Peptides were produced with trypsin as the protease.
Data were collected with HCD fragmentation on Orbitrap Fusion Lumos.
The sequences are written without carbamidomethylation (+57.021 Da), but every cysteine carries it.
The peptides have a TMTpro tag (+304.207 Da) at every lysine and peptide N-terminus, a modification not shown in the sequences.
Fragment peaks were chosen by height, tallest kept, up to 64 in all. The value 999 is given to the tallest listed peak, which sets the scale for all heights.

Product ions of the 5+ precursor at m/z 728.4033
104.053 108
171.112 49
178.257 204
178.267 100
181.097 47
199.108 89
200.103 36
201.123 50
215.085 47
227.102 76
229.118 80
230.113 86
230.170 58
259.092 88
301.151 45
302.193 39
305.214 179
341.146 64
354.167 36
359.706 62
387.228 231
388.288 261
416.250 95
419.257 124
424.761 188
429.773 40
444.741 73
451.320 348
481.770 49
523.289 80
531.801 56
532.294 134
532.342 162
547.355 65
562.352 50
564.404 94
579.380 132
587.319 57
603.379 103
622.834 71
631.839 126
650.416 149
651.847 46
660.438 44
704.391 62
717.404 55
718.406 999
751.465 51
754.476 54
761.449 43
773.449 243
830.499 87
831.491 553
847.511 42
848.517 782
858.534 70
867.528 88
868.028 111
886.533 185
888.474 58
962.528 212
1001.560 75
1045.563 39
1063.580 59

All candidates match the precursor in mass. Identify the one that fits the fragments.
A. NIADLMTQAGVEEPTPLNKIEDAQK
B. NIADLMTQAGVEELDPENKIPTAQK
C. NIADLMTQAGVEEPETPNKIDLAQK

Candidate B. Matches (b and y ions) = 10 for A, 15 for B and 10 for C.

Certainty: 99%
Peak assignments: 451.320 [y1], 579.380 [y2], 650.416 [y3], 751.465 [y4], 848.517 [y5], 424.761 [y5^2+], 754.476 [y8^2+], 867.528 [y10^2+], 419.257 [b1], 532.342 [b2], 603.379 [b3], 718.406 [b4], 831.491 [b5], 962.528 [b6], 1063.580 [b7], 562.352 [y2-NH3], 830.499 [y5-H2O], 416.250 [y5-NH3^2+], 1045.563 [b7-H2O], 171.112 [internal PT-CO], 181.097 [internal PT-H2O], 199.108 [internal PT], 200.103 [internal QA], 201.123 [internal DL-CO], 227.102 [internal PE], 229.118 [internal DL], 230.113 [internal TQ], 259.092 [internal EE], 301.151 [internal TQA], 341.146 [internal PEN], 547.355 [internal NK], 660.438 [internal NKI], 773.449 [internal PENK], 886.533 [internal PENKI], 104.053 [imm. M], 305.214 [cleaved tag], 868.028 [y10^2+ 13C]